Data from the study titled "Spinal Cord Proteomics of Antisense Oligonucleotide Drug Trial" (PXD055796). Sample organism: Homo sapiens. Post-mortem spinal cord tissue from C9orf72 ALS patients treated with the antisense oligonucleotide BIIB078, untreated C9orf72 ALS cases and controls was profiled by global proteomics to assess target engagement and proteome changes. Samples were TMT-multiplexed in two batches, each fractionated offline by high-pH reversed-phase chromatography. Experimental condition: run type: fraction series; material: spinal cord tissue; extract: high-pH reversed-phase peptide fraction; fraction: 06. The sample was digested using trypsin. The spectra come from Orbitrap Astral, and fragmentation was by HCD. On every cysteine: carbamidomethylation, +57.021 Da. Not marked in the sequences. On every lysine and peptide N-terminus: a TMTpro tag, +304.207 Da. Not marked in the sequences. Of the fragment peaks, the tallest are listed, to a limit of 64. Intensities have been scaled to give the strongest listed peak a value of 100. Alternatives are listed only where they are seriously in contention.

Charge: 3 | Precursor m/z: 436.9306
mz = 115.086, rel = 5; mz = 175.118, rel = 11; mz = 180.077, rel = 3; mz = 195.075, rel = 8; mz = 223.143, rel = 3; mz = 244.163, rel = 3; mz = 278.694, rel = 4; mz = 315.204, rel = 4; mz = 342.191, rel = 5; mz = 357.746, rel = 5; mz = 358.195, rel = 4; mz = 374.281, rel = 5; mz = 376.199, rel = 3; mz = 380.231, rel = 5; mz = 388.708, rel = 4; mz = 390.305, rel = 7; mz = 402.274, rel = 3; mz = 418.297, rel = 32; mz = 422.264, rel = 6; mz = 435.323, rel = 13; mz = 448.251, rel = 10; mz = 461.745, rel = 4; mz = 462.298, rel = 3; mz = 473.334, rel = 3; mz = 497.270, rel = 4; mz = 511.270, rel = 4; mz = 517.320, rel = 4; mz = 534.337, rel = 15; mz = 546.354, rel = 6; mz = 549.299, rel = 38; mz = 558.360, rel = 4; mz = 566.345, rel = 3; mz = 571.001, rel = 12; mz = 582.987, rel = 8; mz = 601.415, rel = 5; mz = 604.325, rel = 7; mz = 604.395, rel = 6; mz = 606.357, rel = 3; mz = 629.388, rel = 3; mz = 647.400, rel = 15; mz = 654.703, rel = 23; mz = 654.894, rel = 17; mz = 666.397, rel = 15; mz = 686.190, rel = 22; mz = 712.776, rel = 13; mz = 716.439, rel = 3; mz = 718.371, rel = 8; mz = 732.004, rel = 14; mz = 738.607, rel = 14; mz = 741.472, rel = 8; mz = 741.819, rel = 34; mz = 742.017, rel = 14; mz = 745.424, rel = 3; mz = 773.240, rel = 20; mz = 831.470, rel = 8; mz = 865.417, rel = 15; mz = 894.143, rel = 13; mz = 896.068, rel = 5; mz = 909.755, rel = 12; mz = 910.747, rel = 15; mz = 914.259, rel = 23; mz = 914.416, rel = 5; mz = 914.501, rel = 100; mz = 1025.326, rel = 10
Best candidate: IQTLTSSVR
Reliability: 0.99
Close rivals: n/a
Monoisotopic mass: 1307.7734 Da
Error: -2.6 ppm
Explained intensity: 20%
Cleavages seen: 6 of 8
Protein's organism: Homo sapiens
Measured neutral mass: 1307.770 Da
Order not shown by the fragments: S6-V8
Matched peaks: {"175.118": "y1", "448.251": "y4", "549.299": "y5", "418.297": "b1", "546.354": "b2", "647.400": "b3", "745.424": "y7-18", "629.388": "b3-18", "390.305": "a1", "654.894": "parent(2+)"}